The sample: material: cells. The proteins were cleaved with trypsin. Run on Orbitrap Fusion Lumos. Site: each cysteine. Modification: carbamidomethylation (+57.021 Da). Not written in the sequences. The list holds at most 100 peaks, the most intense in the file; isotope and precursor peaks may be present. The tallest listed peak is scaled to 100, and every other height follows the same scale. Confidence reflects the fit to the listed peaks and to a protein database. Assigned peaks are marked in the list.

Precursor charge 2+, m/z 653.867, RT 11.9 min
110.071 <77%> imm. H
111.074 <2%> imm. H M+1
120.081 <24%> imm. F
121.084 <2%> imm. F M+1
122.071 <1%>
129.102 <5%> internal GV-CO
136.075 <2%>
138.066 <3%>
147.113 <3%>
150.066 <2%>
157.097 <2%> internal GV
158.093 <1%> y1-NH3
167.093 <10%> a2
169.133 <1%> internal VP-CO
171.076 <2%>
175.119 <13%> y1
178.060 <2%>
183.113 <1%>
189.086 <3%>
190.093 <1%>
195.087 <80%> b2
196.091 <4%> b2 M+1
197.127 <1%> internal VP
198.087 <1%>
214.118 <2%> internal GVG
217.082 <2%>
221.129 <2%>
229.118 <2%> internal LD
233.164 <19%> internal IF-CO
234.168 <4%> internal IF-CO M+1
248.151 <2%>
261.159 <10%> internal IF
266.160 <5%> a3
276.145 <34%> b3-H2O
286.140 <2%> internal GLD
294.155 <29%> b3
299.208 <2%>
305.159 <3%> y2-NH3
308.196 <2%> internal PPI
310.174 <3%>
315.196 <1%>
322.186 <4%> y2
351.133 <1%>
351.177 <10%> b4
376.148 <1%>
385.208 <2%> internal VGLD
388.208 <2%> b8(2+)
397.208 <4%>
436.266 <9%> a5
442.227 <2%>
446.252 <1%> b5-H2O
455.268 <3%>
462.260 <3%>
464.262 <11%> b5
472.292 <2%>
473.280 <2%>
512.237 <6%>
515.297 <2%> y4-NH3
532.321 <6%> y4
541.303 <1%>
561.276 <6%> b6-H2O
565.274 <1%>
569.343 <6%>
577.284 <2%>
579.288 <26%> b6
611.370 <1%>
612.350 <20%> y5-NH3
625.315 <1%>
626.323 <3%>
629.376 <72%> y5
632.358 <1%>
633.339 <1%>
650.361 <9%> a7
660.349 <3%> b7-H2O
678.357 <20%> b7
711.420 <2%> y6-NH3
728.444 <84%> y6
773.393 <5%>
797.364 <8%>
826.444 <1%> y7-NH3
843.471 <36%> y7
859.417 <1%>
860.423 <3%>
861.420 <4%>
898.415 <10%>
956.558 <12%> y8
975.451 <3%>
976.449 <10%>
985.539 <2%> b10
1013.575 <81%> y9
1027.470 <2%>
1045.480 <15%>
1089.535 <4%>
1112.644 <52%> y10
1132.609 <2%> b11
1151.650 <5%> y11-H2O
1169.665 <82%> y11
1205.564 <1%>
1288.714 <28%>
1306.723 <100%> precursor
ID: HGVGLDVPPIFR
Confidence: confident, 99%
Modifications: none; Theoretical neutral mass: 1305.7194 Da; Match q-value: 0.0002; Measured neutral mass: 1305.719 Da; Order taken from the database: P9-I10